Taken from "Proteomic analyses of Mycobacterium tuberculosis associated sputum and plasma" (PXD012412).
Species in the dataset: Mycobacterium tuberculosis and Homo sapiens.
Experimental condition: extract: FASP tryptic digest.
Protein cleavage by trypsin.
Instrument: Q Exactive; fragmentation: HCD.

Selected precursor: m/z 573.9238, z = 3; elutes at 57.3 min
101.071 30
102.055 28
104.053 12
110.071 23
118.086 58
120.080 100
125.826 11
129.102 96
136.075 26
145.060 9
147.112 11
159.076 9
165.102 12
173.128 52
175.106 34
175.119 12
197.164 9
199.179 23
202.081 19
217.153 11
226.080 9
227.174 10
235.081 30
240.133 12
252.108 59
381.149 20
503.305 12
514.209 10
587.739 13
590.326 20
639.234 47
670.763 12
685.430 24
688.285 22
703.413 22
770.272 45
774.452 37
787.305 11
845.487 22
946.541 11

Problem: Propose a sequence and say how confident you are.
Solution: NHEEEMKEFSNQVV [very high, 99%]

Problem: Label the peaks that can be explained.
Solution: 118.086 -> y(1) | 217.153 -> y(2) | 252.108 -> b(2) | 381.149 -> b(3) | 639.234 -> b(5) | 770.272 -> b(6) | 514.209 -> b(8)++ | 587.739 -> b(9)++ | 688.285 -> b(11)++ | 235.081 -> b(2)-NH3 | 202.081 -> int. SN | 101.071 -> Q immonium | 102.055 -> E immonium | 104.053 -> M immonium | 110.071 -> H immonium | 120.080 -> F immonium

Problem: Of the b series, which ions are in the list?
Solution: b2, b3, b5, b6, b8, b9 and b11.

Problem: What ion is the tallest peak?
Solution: The peak at m/z 120.080 is the ion F immonium, which here means the immonium ion of phenylalanine.

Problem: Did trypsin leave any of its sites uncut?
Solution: 1, after K7.